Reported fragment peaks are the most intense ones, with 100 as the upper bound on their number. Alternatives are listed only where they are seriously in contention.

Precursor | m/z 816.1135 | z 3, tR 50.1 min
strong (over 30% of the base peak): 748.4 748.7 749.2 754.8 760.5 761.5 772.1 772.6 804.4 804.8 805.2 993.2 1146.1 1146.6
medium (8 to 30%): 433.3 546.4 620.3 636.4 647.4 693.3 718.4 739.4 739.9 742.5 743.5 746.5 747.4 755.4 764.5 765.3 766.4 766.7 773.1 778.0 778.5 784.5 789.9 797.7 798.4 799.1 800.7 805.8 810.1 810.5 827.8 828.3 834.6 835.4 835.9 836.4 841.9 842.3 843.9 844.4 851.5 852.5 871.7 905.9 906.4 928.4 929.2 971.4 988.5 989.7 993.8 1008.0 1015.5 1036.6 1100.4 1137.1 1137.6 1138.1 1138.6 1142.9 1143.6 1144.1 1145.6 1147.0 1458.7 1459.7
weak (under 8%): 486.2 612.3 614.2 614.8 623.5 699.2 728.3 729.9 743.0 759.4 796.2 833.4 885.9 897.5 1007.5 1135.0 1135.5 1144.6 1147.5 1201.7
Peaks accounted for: y3 at 636.4, y4 at 764.5, y5 at 851.5, y6 at 988.5, y8++ at 623.5, y12++ at 843.9, y15++ at 1007.5, b1 at 433.3, b2 at 546.4, b3 at 647.4, b4 at 760.5, b8 at 1201.7, b10 at 1458.7, b10++ at 729.9, b11++ at 798.4, b12++ at 841.9, b13++ at 905.9, b14+++ at 748.7, b15+++ at 772.1, y4-H2O at 746.5, y8-H2O++ at 614.2, b4 isotope at 761.5, y5 isotope at 852.5, b10 isotope at 1459.7
Top candidate: [TMTpro]-QITIPSQEQEHSQK[TMTpro]AN
Assignment confidence: 0.99
Mods: a TMTpro tag on the N-terminus and a TMTpro tag on K14 | Precursor mass error: +3.2 ppm | Bond coverage: 11 of 15 | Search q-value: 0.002 | Precursor neutral mass: 2445.319 Da | Specificity: one end was not made by the enzyme | Residues whose order the peaks leave open: P5-E8, Q9-E10

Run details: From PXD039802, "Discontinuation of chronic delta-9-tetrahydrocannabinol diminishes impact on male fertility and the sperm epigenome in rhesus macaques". The biological source of the sample is Macaca mulatta. Sample conditions: run type: fraction series; material: seminal fluid; mixed conditions: pre-THC, moderate THC, heavy THC and post-discontinuation samples plus pooled reference. The proteins had been digested by trypsin. Mass spectrometer: Orbitrap Fusion. Fragment masses are of low resolution, good to about 0.5 m/z.